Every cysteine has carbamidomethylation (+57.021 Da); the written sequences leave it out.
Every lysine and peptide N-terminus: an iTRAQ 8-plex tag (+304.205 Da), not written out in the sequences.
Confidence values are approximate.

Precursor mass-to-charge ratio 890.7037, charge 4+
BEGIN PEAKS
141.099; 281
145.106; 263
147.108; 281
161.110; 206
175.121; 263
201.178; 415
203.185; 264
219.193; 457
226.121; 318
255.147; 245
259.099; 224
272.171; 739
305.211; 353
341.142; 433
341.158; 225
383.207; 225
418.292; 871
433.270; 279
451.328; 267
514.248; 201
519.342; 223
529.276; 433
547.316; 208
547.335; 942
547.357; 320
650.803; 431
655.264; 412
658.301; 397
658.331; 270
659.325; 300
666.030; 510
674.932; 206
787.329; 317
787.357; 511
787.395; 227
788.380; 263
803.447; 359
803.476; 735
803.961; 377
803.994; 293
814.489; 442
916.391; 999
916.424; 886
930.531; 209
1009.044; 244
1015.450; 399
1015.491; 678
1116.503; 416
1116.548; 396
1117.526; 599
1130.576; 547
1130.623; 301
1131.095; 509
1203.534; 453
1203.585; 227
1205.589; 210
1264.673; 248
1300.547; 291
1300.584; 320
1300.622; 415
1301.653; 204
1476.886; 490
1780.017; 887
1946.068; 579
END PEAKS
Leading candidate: LEPVATKEEPQDAENPSTVEEEEQPR [very strong]
Mods: only the fixed ones
Calculated monoisotopic mass: 3558.7787 Da
Error: +2.0 ppm
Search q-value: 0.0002
Peak identities: [(175.121, "y1"), (255.147, "y2-NH3"), (272.171, "y2"), (305.211, "whole tag"), (341.142, "internal PQD"), (383.207, "y3-NH3"), (418.292, "b1"), (514.248, "internal PSTVE"), (519.342, "a2"), (529.276, "y4"), (547.335, "b2"), (650.803, "y11^2"), (655.264, "internal PQDAEN"), (658.301, "y5"), (787.357, "y6"), (803.476, "b9^2"), (814.489, "b5"), (916.391, "y7"), (1009.044, "b13^2"), (1015.450, "y8"), (1116.503, "y9"), (1130.576, "b15^2"), (1203.534, "y10"), (1264.673, "b18-NH3^2"), (1300.584, "y11"), (1476.886, "b8"), (1946.068, "b12")]

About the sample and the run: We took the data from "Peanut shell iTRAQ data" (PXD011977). In terms of species, the sample is from Arachis hypogaea. Experimental condition: run type: fraction series; material: shell; extract: high-pH reversed-phase peptide fraction; itraq channels: mixed treatment conditions. Protein digestion was performed with trypsin. Measurements were performed with TripleTOF 5600 as the instrument.